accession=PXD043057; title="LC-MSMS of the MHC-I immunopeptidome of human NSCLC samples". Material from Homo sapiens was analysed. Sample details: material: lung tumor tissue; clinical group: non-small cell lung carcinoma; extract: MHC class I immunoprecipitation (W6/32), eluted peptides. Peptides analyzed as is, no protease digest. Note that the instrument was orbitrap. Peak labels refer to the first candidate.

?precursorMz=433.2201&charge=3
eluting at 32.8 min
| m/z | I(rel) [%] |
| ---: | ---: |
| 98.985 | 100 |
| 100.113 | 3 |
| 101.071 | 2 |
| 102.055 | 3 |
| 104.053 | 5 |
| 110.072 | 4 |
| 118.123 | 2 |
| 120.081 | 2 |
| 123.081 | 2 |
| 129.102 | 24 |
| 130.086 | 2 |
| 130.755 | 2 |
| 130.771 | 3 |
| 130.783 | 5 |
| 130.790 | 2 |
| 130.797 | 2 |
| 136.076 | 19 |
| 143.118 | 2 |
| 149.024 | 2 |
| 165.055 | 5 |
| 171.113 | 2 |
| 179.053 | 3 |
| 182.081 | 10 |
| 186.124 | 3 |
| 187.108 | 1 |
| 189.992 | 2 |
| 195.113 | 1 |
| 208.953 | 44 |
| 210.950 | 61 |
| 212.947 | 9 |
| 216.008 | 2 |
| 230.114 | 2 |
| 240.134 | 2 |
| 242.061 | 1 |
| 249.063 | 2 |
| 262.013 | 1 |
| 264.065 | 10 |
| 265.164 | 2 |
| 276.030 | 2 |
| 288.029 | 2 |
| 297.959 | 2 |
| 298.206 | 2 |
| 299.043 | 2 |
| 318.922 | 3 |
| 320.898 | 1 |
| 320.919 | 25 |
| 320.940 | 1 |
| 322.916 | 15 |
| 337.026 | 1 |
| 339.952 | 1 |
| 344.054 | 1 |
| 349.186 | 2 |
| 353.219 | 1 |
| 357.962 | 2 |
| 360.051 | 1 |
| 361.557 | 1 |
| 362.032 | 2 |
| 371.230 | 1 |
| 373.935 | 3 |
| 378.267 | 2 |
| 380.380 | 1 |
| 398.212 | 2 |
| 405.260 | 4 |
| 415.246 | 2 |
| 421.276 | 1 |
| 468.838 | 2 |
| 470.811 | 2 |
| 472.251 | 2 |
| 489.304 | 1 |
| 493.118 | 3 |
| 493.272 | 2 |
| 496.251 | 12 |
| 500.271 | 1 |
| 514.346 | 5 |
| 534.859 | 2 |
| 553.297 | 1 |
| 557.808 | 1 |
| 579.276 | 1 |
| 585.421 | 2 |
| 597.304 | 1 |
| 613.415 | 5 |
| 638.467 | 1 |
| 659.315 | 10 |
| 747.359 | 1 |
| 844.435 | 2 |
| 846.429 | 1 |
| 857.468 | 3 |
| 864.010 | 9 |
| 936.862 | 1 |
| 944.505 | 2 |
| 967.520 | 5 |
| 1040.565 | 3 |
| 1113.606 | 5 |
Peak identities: y1 +Y (182.081); b3 +KEI (371.230); b4 +E (500.271); b7 +TQK (857.468); b8^2 +Q (493.272); b2-18 (240.134); b3-18 (353.219); b8-18 (967.520); immonium Q (101.071); immonium E (102.055); immonium M (104.053); immonium Y (136.076)
Peptide call: KEIETQKQMY, probable, 90%
Modified residues: none
Molecular formula: C56H92N14O19S
Theoretical neutral mass: 1296.6384 Da
Mass error: +0.1 ppm
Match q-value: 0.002
From protein: Rho GTPase-activating protein 25 (ARHGAP25, P42331)
Protein positions: 562-571
Species: Homo sapiens
Precursor neutral mass: 1296.638 Da
Residues the ladder does not order: K1-I3, T5-K7